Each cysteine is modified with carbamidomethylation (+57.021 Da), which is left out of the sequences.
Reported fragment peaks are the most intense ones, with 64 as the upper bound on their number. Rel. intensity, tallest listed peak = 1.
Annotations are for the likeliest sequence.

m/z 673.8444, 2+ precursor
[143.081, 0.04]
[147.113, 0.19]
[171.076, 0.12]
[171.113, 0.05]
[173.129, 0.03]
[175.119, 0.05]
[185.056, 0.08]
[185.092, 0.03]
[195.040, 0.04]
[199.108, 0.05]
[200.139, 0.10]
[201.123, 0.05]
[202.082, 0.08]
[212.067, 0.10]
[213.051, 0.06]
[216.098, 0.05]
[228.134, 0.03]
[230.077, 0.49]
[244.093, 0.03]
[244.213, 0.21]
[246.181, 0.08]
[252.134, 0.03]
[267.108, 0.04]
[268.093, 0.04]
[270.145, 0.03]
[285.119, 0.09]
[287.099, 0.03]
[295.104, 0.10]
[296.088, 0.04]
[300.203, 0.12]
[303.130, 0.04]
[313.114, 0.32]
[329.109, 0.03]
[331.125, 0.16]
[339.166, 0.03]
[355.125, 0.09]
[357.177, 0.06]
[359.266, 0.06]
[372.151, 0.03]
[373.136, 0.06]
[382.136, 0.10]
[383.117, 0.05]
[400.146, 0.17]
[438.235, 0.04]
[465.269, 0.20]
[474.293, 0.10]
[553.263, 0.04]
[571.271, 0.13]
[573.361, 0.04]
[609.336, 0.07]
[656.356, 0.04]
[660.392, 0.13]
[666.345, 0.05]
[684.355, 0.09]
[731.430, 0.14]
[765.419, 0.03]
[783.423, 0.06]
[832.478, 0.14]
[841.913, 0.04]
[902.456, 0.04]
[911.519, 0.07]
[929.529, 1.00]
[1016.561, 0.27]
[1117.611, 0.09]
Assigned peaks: 147.113 = y1 +K, 246.181 = y2 +V, 359.266 = y3 +L, 474.293 = y4 +D, 573.361 = y5 +V, 660.392 = y6 +S, 731.430 = y7 +A, 832.478 = y8 +T, 929.529 = y9 +P, 465.269 = y9 2+, 1016.561 = y10 +S, 1117.611 = y11 +T, 230.077 = b2 +DN, 331.125 = b3 +T, 911.519 = y9-H2O, 212.067 = b2-H2O, 213.051 = b2-NH3, 313.114 = b3-H2O, 400.146 = b4-H2O, 202.082 = a2, 303.130 = a3, 171.113 = internal PT-CO, 185.092 = internal SP, 199.108 = internal PT, 216.098 = internal NT, 252.134 = internal PTA-H2O, 270.145 = internal PTA, 357.177 = internal SPTA, 571.271 = internal PTASVD
Likeliest peptide: DNTSPTASVDLVK (secure, 99%)
Modified residues: none
Formula: C56H95N15O23
Bonds covered: 11 of 12
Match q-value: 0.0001
Measured neutral mass: 1345.674 Da
Residues the ladder does not order: D1-N2

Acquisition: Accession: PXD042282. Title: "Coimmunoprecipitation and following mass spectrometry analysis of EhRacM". The biological material was derived from Entamoeba histolytica HM-1:IMSS. The sample: strain: HM-1:IMSS; material: trophozoites; genotype: empty vector (pEhEx-HA mock); treatment: DSP crosslinking; medium: BIS medium; extract: anti-HA co-immunoprecipitation eluate. Proteolysis was carried out with trypsin. Acquisition was done on Orbitrap Fusion Lumos.